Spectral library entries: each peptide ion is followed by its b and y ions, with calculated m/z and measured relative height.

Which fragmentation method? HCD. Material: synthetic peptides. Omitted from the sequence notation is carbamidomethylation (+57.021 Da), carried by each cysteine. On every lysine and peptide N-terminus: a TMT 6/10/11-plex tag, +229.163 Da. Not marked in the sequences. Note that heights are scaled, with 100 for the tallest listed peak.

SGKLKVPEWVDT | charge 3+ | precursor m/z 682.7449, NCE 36
120.066 (29.17%) (y1)
235.092 (50.00%) (y2)
317.202 (16.67%) (b1)
334.161 (4.17%) (y3)
366.244 (12.50%) (b3++)
422.786 (8.34%) (b4++)
520.240 (4.17%) (y4)
601.415 (83.32%) (b5++)
650.950 (87.49%) (b6++)
746.336 (12.50%) (y6)
763.997 (100.00%) (b8++)
857.037 (41.66%) (b9++)
906.571 (8.34%) (b10++)
964.085 (12.50%) (b11++)

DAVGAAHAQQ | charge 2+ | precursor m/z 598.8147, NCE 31
147.076 (20.00%) (y1)
275.135 (18.01%) (y2)
345.197 (6.00%) (b1)
346.172 (9.00%) (y3)
426.232 (100.00%) (b7++)
461.751 (77.98%) (b8++)
483.231 (12.00%) (y4)
515.303 (8.00%) (b3)
525.780 (91.02%) (b9++)
572.324 (4.00%) (b4)
643.361 (24.00%) (b5)
682.327 (4.00%) (y7)
714.398 (81.01%) (b6)
851.457 (32.01%) (b7)
922.494 (20.00%) (b8)

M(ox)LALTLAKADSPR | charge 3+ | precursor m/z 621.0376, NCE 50
175.119 (62.99%) (y1)
272.172 (28.00%) (y2)
359.204 (100.00%) (y3)
377.206 (10.00%) (b1)
474.231 (6.00%) (y4)
487.285 (2.00%) (y7++)
490.290 (7.00%) (b2)
543.827 (6.00%) (y8++)
545.268 (7.00%) (y5)
561.327 (6.00%) (b3)
594.351 (3.00%) (y9++)
650.893 (1.00%) (y10++)
674.411 (5.00%) (b4)
686.411 (3.00%) (y11++)
775.459 (1.00%) (b5)
888.543 (2.00%) (b6)
902.526 (3.00%) (y6)
973.563 (6.00%) (y7)
1086.647 (5.00%) (y8)
1187.695 (6.00%) (y9)
1300.779 (3.00%) (y10)
1371.816 (2.00%) (y11)